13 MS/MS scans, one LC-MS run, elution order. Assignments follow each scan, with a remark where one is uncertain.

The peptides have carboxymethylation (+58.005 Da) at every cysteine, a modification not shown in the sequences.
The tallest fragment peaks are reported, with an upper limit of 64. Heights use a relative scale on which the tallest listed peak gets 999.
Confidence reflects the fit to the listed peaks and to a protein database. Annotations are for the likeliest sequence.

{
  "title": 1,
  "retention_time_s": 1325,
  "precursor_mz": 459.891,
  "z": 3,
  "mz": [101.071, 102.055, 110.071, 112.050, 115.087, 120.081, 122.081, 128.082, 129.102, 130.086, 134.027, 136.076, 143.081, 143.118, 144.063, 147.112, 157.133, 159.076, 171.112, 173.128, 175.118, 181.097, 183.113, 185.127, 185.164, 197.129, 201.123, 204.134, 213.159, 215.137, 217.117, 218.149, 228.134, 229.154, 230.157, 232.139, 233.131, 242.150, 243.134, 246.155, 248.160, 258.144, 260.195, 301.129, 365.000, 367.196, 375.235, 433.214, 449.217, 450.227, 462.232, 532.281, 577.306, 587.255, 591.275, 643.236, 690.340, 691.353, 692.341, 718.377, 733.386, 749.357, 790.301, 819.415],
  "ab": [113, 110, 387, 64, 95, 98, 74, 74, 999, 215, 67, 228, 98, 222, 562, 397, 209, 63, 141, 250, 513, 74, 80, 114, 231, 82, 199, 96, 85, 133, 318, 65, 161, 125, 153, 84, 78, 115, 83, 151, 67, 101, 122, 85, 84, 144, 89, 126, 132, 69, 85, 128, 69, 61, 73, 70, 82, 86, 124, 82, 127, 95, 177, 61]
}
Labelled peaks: 101.071 = Imm-Q, 110.071 = Imm-H, 136.076 = Imm-Y, 175.118 = y1, 301.129 = b2, 449.217 = y3, 577.306 = y4, 587.255 = b5, 692.341 = y5
Interpretation: HYQGTVDKLCR - high
Theoretical neutral mass: 1376.6507 Da

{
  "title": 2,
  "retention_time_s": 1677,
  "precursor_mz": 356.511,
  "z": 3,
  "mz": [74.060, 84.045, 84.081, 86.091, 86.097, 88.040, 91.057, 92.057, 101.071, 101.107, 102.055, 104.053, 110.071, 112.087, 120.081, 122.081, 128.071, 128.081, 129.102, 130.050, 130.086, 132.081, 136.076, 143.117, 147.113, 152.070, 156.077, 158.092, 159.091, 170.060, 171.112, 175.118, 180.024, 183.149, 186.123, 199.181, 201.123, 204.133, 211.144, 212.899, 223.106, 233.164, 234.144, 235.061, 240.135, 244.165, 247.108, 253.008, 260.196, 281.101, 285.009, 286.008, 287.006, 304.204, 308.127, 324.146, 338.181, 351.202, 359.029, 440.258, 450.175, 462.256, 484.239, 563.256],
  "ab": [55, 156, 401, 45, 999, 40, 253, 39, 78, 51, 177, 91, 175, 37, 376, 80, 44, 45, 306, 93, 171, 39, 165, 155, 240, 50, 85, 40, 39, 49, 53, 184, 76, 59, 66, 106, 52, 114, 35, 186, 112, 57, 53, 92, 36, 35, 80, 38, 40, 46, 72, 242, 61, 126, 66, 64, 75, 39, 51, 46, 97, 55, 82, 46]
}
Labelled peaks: 74.060 = y1++, 84.045 = Imm-E-H2O, 84.081 = Imm-K-NH3, 101.071 = Imm-Q, 101.107 = a1, 102.055 = Imm-E, 104.053 = Imm-M, 120.081 = b2-H2O++, 129.102 = y1-H2O, 130.086 = y1-NH3, 147.113 = y1, 186.123 = y2-H2O, 204.133 = y2, 240.135 = b2-NH3, 351.202 = y3
Interpretation: KQEMEAFGK - fairly high
Theoretical neutral mass: 1066.5117 Da

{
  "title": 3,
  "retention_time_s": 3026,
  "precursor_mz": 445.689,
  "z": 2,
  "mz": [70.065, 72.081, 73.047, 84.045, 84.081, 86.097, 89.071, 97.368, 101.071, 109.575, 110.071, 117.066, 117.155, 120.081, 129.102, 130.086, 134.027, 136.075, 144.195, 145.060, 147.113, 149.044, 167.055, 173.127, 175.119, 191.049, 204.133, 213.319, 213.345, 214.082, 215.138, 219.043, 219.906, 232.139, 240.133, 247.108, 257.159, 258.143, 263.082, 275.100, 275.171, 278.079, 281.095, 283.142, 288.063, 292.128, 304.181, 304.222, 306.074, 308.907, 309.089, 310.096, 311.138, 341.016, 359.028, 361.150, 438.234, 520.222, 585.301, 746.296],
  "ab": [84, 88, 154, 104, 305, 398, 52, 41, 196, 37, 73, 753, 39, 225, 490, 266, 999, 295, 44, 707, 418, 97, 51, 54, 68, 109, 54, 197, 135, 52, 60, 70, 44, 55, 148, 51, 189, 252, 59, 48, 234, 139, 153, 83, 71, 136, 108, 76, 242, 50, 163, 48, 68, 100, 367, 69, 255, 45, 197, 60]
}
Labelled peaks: 84.045 = Imm-Q-NH3, 84.081 = Imm-K-NH3, 101.071 = Imm-Q, 117.066 = a2, 120.081 = Imm-F, 129.102 = y1-H2O, 130.086 = y1-NH3, 136.075 = Imm-Y, 145.060 = b2, 147.113 = y1, 257.159 = y2-H2O, 258.143 = y2-NH3, 275.171 = y2, 278.079 = a3, 288.063 = b3-H2O, 306.074 = b3, 438.234 = y3, 585.301 = y4
Interpretation: SGCFYQK - high
Theoretical neutral mass: 889.3640 Da

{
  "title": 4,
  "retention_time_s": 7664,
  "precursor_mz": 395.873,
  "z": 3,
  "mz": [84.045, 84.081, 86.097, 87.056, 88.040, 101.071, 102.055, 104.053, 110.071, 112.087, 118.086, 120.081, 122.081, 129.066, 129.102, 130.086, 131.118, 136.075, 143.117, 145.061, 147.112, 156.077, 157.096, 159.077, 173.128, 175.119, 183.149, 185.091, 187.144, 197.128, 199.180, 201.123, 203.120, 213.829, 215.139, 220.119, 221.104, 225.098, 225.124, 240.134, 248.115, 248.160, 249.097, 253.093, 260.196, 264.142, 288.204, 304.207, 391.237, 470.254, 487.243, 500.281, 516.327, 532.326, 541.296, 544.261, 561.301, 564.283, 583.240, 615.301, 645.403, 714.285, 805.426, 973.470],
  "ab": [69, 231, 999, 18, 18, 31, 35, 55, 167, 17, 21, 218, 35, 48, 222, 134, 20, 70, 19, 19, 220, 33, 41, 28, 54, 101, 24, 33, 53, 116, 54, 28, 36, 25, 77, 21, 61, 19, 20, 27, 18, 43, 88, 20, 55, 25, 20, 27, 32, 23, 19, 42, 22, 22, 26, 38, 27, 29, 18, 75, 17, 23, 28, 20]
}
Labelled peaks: 84.045 = Imm-E-H2O, 86.097 = Imm-L/I, 102.055 = a1, 104.053 = Imm-M, 110.071 = Imm-H, 112.087 = Imm-R-NH3, 175.119 = y1, 215.139 = a2, 225.124 = b2-H2O, 544.261 = y4, 615.301 = y5
Interpretation: EIAGSIATHMR - low; alternatively SHRREEPFK - very low
The evidence is split between these peptides.

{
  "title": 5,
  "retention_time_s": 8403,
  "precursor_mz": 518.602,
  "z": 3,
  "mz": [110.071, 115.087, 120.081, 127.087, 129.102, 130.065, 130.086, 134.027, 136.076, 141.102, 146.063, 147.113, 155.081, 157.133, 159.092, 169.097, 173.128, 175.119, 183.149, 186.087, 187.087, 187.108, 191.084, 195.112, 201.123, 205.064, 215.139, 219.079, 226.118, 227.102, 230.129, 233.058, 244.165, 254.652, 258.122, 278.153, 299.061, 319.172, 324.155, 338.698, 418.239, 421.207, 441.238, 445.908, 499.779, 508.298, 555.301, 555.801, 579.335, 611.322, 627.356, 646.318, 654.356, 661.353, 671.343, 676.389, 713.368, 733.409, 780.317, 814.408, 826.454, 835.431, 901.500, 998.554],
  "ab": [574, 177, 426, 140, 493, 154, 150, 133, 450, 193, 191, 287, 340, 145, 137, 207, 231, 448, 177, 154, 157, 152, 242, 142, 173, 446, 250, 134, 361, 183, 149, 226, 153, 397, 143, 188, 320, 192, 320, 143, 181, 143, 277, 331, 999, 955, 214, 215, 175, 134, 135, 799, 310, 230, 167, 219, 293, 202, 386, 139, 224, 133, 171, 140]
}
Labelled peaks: 120.081 = Imm-F, 129.102 = y1-H2O, 130.086 = y1-NH3, 147.113 = y1, 187.087 = b3++, 187.108 = y2-NH3, 555.801 = y11++, 713.368 = y7
Interpretation: KEDAPATKGGFTFGK - medium
Probably co-isolated: CAPPEPPAGPAPHVR (3+, m/z 518.59): 175.119 = y1, 233.058 = b2, 508.298 = y4, 579.335 = y5, 676.389 = y6, 733.409 = y7, 901.500 = y9, 998.554 = y10

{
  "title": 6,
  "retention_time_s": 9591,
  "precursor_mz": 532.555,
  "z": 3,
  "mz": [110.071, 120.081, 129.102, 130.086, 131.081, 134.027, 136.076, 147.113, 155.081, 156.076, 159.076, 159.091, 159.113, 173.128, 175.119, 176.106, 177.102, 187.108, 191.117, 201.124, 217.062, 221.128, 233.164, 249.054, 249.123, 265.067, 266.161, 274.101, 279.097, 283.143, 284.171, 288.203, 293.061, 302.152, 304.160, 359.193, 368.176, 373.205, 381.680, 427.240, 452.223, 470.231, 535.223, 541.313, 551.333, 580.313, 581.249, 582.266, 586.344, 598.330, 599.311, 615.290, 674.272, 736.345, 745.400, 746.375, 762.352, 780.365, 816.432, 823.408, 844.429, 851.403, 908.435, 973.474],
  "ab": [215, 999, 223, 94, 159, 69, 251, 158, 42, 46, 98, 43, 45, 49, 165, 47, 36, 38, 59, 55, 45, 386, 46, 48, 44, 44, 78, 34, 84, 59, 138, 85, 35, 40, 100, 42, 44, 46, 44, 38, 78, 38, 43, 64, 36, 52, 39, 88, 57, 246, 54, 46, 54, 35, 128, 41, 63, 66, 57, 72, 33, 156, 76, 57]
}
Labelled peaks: 120.081 = Imm-F, 129.102 = y1-H2O, 130.086 = y1-NH3, 136.076 = Imm-Y, 147.113 = y1, 221.128 = a2, 249.123 = b2, 535.223 = y8++, 674.272 = y10++, 908.435 = y7
Interpretation: TFYDCPEKDYEK - fairly high
Theoretical neutral mass: 1594.6497 Da

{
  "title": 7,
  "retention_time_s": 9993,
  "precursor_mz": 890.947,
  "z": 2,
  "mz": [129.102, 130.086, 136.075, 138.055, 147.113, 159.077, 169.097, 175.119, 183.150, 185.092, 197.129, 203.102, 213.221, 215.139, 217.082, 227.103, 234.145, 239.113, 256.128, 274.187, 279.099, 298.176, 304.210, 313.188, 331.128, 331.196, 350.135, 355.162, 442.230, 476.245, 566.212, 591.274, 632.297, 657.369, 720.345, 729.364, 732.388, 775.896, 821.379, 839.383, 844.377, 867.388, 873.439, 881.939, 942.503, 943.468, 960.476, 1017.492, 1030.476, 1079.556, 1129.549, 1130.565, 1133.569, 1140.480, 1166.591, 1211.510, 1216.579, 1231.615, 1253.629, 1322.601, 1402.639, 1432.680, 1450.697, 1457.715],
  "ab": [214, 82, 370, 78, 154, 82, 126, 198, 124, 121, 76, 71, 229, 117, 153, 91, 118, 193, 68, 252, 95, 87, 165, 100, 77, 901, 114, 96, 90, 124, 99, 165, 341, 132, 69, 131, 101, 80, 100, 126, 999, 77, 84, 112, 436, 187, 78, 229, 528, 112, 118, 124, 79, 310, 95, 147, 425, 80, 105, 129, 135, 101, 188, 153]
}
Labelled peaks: 129.102 = y1-H2O, 130.086 = y1-NH3, 147.113 = y1, 203.102 = a2, 234.145 = y2, 298.176 = internal SPI, 313.188 = y3-H2O, 331.196 = y3, 442.230 = y4-NH3, 729.364 = y6-NH3, 732.388 = y13++, 775.896 = y14++, 821.379 = b8-H2O, 839.383 = b8, 881.939 = p-H2O++, 942.503 = y8, 1017.492 = b10-H2O, 1079.556 = y9, 1166.591 = y10, 1253.629 = y11, 1432.680 = b13-H2O, 1450.697 = b13
Interpretation: ETSPISSHPVTWQPSK - high
Theoretical neutral mass: 1779.8792 Da

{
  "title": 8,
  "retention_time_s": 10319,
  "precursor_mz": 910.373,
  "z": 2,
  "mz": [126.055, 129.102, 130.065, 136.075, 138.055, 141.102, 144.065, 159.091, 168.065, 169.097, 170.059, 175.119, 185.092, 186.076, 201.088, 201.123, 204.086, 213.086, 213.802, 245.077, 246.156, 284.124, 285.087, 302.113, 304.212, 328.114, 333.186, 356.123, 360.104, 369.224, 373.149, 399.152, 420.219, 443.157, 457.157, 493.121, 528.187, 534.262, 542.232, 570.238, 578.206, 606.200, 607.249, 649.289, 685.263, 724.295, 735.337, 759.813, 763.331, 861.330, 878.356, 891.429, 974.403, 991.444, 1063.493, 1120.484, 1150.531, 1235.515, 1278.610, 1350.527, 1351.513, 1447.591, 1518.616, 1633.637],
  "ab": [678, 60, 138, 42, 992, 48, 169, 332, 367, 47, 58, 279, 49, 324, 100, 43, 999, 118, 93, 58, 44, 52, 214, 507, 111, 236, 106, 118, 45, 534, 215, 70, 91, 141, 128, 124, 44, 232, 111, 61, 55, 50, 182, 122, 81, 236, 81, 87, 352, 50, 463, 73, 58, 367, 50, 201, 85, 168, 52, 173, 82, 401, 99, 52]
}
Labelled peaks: 159.091 = Imm-W, 175.119 = y1, 246.156 = y2, 284.124 = internal DAP, 302.113 = b2, 328.114 = internal PDD, 333.186 = y3, 360.104 = internal DDE, 373.149 = b3, 399.152 = internal DAPD, 420.219 = y4, 457.157 = internal PDDE, 534.262 = y5, 570.238 = internal PDDEL, 649.289 = y6, 685.263 = internal PDDELD, 724.295 = y13++, 759.813 = y14++, 763.331 = y7, 861.330 = y8-NH3, 878.356 = y8, 991.444 = y9, 1120.484 = y10, 1235.515 = y11, 1350.527 = y12, 1447.591 = y13, 1518.616 = y14, 1633.637 = y15
Interpretation: WDAPDDELDNDNSSAR - high
Theoretical neutral mass: 1818.7293 Da

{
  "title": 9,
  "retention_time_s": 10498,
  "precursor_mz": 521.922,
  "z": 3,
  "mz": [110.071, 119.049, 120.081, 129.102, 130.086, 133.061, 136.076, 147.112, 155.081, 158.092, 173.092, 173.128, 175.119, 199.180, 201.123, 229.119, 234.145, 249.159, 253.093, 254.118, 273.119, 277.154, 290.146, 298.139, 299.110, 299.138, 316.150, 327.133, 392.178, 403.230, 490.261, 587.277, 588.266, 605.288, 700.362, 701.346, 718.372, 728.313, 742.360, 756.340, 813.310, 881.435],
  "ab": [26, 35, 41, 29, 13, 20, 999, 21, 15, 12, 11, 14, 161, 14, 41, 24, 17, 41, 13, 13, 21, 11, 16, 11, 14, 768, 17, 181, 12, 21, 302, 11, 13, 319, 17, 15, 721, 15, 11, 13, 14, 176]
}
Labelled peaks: 110.071 = Imm-H, 129.102 = y1-H2O, 130.086 = y1-NH3, 136.076 = Imm-Y, 147.112 = y1, 234.145 = y2, 756.340 = y6
Interpretation: TSHLQLQPMYMSK - low

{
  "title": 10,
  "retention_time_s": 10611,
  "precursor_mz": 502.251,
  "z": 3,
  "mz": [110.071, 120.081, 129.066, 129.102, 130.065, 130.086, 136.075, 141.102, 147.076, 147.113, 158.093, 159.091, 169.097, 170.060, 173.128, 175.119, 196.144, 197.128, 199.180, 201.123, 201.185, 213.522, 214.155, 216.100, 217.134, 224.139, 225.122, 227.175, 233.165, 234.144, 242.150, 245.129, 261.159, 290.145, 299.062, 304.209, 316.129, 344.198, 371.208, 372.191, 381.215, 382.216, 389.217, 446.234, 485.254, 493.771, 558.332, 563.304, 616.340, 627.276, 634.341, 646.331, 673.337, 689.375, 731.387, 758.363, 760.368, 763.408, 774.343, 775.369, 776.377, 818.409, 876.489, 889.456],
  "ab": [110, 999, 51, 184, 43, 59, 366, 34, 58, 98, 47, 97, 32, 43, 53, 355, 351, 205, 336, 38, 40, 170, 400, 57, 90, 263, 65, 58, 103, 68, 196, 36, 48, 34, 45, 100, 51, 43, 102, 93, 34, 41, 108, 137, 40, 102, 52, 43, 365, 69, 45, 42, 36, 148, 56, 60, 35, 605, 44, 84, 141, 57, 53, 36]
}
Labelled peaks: 120.081 = Imm-F, 129.102 = y1-H2O, 130.086 = y1-NH3, 136.075 = Imm-Y, 147.113 = y1, 159.091 = y3-H2O++, 169.097 = b2-NH3, 234.144 = y2, 563.304 = y5, 627.276 = b5, 634.341 = y6, 731.387 = y7, 774.343 = b6
Interpretation: KGYYDFPAVETSK - high
Theoretical neutral mass: 1503.7246 Da
Probably co-isolated: QIFLGGVDR (2+, m/z 502.78): 175.119 = y1, 242.150 = b2, 290.145 = y2, 389.217 = b3, 446.234 = y4, 616.340 = b6, 763.408 = y7, 876.489 = y8

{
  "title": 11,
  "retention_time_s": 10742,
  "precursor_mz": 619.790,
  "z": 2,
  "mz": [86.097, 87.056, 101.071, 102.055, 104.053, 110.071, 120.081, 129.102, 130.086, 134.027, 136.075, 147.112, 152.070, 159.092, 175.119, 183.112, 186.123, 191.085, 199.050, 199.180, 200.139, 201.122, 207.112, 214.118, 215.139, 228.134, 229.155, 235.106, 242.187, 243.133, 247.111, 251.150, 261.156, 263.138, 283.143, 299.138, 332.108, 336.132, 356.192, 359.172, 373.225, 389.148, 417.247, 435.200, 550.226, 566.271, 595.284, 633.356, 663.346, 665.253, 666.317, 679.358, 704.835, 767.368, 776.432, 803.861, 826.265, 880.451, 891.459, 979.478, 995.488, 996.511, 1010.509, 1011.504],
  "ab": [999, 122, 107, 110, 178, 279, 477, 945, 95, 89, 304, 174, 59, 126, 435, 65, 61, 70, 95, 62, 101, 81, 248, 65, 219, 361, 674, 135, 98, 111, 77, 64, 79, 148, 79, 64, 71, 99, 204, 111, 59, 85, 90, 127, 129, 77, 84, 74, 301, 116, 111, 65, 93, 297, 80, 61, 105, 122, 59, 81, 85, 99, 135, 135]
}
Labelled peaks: 86.097 = Imm-L/I, 102.055 = Imm-E, 104.053 = Imm-M, 136.075 = Imm-Y, 175.119 = y1, 191.085 = a2, 332.108 = internal SED, 663.346 = y5, 776.432 = y6, 891.459 = y7
Interpretation: MSEDLPYEVR - fairly high
Theoretical neutral mass: 1237.5649 Da
Probably co-isolated: INMLTAGYAER (2+, m/z 619.81): 228.134 = b2, 359.172 = b3, 595.284 = y5, 666.317 = y6, 767.368 = y7, 880.451 = y8

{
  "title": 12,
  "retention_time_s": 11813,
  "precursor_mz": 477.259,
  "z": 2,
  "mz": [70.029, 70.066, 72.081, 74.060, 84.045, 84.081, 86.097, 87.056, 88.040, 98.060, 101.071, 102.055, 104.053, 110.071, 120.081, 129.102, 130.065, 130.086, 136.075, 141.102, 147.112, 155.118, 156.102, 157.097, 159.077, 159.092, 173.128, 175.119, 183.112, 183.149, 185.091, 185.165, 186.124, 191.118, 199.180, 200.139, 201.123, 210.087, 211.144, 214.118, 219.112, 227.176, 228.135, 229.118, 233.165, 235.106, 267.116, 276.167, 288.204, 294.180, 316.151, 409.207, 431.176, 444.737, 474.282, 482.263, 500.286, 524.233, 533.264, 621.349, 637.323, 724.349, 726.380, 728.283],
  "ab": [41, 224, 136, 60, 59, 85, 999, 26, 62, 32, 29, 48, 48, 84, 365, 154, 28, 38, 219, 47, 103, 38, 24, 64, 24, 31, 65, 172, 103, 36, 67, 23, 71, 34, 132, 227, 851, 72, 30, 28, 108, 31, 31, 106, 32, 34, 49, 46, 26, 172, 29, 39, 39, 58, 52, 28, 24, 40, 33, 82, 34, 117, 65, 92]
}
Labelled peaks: 70.066 = Imm-P, 74.060 = Imm-T, 84.081 = Imm-K-NH3, 86.097 = Imm-L/I, 87.056 = a1, 120.081 = Imm-F, 129.102 = y1-H2O, 130.086 = y1-NH3, 147.112 = y1, 200.139 = a2, 228.135 = b2, 482.263 = y4, 726.380 = y6
Interpretation: NLPFSFTK - medium
Probably co-isolated: DLSLDDFK (2+, m/z 476.74): 229.118 = b2, 294.180 = y2, 316.151 = b3, 409.207 = y3, 524.233 = y4, 637.323 = y5, 724.349 = y6

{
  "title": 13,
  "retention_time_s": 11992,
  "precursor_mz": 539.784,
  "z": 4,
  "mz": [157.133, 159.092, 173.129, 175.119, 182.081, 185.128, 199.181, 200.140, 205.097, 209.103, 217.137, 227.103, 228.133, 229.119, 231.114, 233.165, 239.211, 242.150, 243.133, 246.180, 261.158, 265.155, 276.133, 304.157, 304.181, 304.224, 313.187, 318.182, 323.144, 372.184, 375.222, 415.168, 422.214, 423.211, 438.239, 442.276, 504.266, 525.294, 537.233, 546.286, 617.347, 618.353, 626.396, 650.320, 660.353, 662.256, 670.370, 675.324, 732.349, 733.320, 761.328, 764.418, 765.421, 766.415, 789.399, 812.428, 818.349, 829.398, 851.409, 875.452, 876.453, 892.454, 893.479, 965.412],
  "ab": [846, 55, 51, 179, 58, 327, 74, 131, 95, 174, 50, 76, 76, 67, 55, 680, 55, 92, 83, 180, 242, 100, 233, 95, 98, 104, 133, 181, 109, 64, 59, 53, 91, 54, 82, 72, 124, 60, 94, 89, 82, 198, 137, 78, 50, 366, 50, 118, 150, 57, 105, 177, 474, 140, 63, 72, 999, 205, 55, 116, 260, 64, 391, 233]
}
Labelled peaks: 175.119 = y1, 209.103 = b2, 304.157 = y2, 323.144 = b3, 422.214 = b4, 546.286 = y4, 675.324 = y5, 732.349 = y6, 829.398 = y7
Interpretation: AHNVPLKLPMPEPGELEER - fairly high
Theoretical neutral mass: 2155.1096 Da
Probably co-isolated: LFGVYCYR (2+, m/z 539.76): 261.158 = b2, 318.182 = b3, 662.256 = y4, 761.328 = y5, 818.349 = y6, 965.412 = y7

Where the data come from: Organisms in this study: Callithrix jacchus and Mus musculus. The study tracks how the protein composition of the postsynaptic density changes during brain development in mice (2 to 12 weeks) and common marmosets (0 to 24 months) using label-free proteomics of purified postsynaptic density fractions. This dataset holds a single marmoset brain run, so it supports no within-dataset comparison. The sample: health: normal; time: adult; extract: postsynaptic density fraction. Protease for the digest: trypsin. The measurements used Q Exactive HF-X as the mass spectrometer and HCD for fragmentation.